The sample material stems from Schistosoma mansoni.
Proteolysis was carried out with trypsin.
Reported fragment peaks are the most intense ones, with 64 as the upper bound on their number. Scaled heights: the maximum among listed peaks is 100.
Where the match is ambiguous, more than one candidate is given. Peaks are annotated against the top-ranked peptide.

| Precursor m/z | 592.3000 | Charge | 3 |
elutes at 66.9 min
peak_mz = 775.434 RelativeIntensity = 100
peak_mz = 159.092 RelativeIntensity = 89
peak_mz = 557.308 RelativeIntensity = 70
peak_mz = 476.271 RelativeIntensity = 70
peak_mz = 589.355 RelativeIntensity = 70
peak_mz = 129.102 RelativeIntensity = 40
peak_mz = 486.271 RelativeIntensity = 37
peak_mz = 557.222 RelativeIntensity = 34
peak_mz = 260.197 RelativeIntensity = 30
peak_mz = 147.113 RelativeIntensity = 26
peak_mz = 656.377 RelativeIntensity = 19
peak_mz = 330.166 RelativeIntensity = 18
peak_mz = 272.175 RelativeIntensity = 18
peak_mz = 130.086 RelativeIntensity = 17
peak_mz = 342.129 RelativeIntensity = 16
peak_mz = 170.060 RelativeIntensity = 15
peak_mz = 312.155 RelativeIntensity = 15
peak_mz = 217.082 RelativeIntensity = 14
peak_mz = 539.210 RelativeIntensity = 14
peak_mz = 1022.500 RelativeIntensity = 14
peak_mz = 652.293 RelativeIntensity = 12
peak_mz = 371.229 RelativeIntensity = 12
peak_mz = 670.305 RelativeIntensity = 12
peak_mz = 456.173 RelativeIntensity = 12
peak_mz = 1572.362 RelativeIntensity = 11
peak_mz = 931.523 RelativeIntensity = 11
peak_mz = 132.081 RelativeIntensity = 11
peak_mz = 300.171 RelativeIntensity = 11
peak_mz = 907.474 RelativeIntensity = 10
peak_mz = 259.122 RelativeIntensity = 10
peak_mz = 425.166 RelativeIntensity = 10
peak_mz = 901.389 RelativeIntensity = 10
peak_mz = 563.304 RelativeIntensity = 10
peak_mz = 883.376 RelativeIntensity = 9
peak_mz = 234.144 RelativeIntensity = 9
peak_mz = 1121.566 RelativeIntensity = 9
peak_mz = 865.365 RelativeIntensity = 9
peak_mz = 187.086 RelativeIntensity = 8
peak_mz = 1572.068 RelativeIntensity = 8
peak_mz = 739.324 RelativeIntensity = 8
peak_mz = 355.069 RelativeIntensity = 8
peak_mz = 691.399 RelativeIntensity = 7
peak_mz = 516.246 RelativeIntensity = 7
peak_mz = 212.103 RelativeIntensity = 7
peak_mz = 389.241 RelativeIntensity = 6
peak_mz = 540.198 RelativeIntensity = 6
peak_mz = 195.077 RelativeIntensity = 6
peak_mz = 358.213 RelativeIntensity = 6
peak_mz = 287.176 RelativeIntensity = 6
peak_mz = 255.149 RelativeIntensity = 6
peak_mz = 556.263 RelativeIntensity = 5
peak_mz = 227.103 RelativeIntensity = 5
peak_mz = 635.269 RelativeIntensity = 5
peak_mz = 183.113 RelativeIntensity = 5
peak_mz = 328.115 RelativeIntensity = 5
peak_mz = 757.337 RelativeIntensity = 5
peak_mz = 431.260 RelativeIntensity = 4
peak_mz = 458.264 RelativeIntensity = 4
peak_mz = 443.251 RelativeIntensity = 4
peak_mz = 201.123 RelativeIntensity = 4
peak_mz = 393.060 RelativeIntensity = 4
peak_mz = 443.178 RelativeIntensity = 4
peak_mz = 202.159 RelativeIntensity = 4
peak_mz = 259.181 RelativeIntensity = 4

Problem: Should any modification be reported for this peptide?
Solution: No, none to report.

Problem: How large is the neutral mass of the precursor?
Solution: First m/z − 1.00728, then × 3: 1773.878 Da.

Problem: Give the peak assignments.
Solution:
m/z 147.113: y(1) +K
m/z 260.197: y(2) +L
m/z 389.241: y(3) +E
m/z 476.271: y(4) +S
m/z 589.355: y(5) +L
m/z 775.434: y(6) +W
m/z 931.523: y(8) +GV
m/z 212.103: b(2) +NP
m/z 456.173: b(4) +ED
m/z 557.222: b(5) +T
m/z 670.305: b(6) +L
m/z 757.337: b(7) +S
m/z 901.389: b(9) +SG
m/z 129.102: y(1)-H2O
m/z 130.086: y(1)-NH3
m/z 371.229: y(3)-H2O
m/z 458.264: y(4)-H2O
m/z 195.077: b(2)-NH3
m/z 539.210: b(5)-H2O
m/z 540.198: b(5)-NH3
m/z 652.293: b(6)-H2O
m/z 739.324: b(7)-H2O
m/z 883.376: b(9)-H2O
m/z 183.113: internal LS-H2O
m/z 201.123: internal LS
m/z 217.082: internal DT
m/z 227.103: internal PE
m/z 272.175: internal WL-CO
m/z 300.171: internal WL
m/z 312.155: internal DTL-H2O
m/z 330.166: internal DTL
m/z 342.129: internal PED
m/z 443.178: internal PEDT
m/z 443.251: internal LSEL
m/z 486.271: internal VWLS
m/z 516.246: internal WLSE
m/z 556.263: internal PEDTL
m/z 159.092: imm W

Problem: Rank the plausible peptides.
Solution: NPEDTLSSGVWLSELK
ID confidence: high

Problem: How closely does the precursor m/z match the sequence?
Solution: Calculated m/z 592.3001 implies an error of -0.2 ppm.

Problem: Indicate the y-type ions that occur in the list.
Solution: y1, y2, y3, y4, y5, y6 and y8.

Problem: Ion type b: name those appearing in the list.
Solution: b2, b4, b5, b6, b7 and b9.